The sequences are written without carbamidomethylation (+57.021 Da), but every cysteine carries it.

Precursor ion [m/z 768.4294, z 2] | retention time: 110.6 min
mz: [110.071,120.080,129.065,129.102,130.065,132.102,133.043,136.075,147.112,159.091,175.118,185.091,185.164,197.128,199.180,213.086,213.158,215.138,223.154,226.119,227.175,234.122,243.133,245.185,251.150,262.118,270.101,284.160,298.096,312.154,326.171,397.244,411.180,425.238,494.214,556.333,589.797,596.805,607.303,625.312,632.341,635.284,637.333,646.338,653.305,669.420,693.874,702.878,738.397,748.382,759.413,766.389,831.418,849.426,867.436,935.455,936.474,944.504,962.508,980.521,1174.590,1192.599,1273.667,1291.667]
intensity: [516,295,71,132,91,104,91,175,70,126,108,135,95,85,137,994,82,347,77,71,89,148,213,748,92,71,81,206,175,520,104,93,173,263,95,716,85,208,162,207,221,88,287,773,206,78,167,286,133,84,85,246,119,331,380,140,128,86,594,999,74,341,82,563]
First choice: EIICHLTLPDVLL
How sure: 0.90
Modifications: only the fixed ones | Mass error: +0.9 ppm | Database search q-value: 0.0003 | Protein: AT-rich interactive domain-containing protein 2 (ARID2, Q68CP9) | Residues: 402-414 | Protein's organism: Homo sapiens | Observed mass: 1534.844 Da | Specificity: one end was not made by the enzyme
Annotated peaks: b_8 980.521 | internal PD 213.086 | b_11^2 646.338 | y_2 245.185 | y_5 556.333 | b_8-18 962.508 | b_11 1291.667 | internal PDV 312.154 | Imm-H 110.071 | b_7 867.436 | a_2 215.138 | b_10 1192.599 | b_7-18 849.426 | b_11-18^2 637.333 | b_12^2 702.878 | internal LPDV 425.238 | b_6 766.389 | b_2 243.133 | b_10^2 596.805 | a_5 625.312 | b_5 653.305 | internal CH 298.096 | internal ICH 411.180 | b_12-18^2 693.874 | internal PD-28 185.091 | a_6 738.397 | y_1 132.102 | internal LPD 326.171 | internal VL-28 185.164 | internal HL 251.150 | Imm-C(cam) 133.043 | y_2-18 227.175 | b_6-18 748.382 | b_11-18 1273.667 | internal VL 213.158 | internal CH-28 270.101 | y_6 669.420 | internal HL-28 223.154 | b_10-18 1174.590

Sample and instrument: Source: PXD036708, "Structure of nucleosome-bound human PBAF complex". In terms of species, the sample is from Homo sapiens. Sample conditions: strain: Expi293F; material: purified recombinant PBAF complex bound to acetylated nucleosome; treatment: DSS cross-linking with ADP-BeF3. Proteolysis: trypsin. The instrument in this experiment was Q Exactive; ions were fragmented by HCD.